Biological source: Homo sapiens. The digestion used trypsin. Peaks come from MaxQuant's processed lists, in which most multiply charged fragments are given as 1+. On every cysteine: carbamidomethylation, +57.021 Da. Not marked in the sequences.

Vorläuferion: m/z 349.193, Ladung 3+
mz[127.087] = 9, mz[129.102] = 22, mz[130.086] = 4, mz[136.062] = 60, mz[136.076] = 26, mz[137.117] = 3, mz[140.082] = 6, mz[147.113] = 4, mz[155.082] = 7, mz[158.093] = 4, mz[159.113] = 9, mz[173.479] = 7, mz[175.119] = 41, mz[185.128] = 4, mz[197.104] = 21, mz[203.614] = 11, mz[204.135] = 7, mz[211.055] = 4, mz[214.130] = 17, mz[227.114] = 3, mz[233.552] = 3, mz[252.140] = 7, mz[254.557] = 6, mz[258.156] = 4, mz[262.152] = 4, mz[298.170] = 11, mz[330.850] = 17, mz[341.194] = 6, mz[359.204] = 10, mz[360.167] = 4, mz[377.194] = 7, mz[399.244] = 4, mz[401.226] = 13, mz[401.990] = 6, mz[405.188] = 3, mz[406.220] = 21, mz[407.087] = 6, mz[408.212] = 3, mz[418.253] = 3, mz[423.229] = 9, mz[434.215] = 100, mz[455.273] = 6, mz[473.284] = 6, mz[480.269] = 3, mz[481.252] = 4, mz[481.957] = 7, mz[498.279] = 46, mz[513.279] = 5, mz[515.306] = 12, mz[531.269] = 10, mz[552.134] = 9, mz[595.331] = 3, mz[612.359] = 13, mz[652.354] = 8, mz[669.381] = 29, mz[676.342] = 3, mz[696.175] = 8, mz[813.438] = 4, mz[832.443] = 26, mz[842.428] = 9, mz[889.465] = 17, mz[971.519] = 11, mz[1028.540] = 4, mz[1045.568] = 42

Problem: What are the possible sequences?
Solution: GRYGPPSRR - high

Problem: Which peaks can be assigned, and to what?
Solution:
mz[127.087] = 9 GP-CO internal, mz[129.102] = 22 ?, mz[130.086] = 4 ?, mz[136.062] = 60 ?, mz[136.076] = 26 Y immonium, mz[137.117] = 3 ?, mz[140.082] = 6 ?, mz[147.113] = 4 ?, mz[155.082] = 7 GP internal, mz[158.093] = 4 y1-NH3, mz[159.113] = 9 ?, mz[173.479] = 7 ?, mz[175.119] = 41 y1, mz[185.128] = 4 ?, mz[197.104] = 21 b2-NH3, mz[203.614] = 11 ?, mz[204.135] = 7 ?, mz[211.055] = 4 ?, mz[214.130] = 17 b2, mz[227.114] = 3 ?, mz[233.552] = 3 ?, mz[252.140] = 7 ?, mz[254.557] = 6 ?, mz[258.156] = 4 y4++, mz[262.152] = 4 ?, mz[298.170] = 11 y5-NH3++, mz[330.850] = 17 ?, mz[341.194] = 6 PSR internal, mz[359.204] = 10 ?, mz[360.167] = 4 b3-NH3, mz[377.194] = 7 b3, mz[399.244] = 4 ?, mz[401.226] = 13 y3-NH3, mz[401.990] = 6 ?, mz[405.188] = 3 ?, mz[406.220] = 21 a4, mz[407.087] = 6 ?, mz[408.212] = 3 y7-NH3++, mz[418.253] = 3 y3, mz[423.229] = 9 ?, mz[434.215] = 100 b4, mz[455.273] = 6 ?, mz[473.284] = 6 ?, mz[480.269] = 3 ?, mz[481.252] = 4 ?, mz[481.957] = 7 ?, mz[498.279] = 46 y4-NH3, mz[513.279] = 5 ?, mz[515.306] = 12 y4, mz[531.269] = 10 b5, mz[552.134] = 9 ?, mz[595.331] = 3 y5-NH3, mz[612.359] = 13 y5, mz[652.354] = 8 y6-NH3, mz[669.381] = 29 y6, mz[676.342] = 3 ?, mz[696.175] = 8 ?, mz[813.438] = 4 ?, mz[832.443] = 26 y7, mz[842.428] = 9 ?, mz[889.465] = 17 ?, mz[971.519] = 11 y8-NH3, mz[1028.540] = 4 ?, mz[1045.568] = 42 precursor